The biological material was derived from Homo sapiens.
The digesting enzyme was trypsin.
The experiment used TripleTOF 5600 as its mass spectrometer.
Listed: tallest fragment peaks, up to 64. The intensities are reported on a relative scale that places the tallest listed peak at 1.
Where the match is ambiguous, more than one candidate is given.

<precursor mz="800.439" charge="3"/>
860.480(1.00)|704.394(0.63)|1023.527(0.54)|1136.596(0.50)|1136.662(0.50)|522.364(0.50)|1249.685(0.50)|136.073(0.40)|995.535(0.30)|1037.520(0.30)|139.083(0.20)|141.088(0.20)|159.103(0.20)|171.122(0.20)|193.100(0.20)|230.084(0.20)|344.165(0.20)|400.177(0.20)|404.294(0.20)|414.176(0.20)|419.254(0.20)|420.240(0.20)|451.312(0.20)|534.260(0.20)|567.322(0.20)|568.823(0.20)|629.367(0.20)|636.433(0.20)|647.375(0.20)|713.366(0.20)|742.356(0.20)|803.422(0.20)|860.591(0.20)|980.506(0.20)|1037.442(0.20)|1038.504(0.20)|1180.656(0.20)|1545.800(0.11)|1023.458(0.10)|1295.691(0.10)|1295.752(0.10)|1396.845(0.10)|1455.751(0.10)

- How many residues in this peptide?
  The peptide is 17 residues long.

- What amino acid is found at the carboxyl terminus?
  Lysine, K.

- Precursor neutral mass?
  Take the m/z, subtract 1.00728, multiply what remains by 3, and you get 2398.295 Da.

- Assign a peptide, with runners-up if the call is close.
  [+304.2054]-NDLGVGYLLIGDNDNAK[+304.2054]
Assignment confidence: 99%

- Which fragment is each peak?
  immonium Y 136.073
b_1 419.254
y_1 451.312
y_2 522.364
b_3-H2O 629.367
b_3 647.375
b_4 704.394
b_6 860.480
y_6 980.506
b_7 1023.527
y_7 1037.520
b_9 1249.685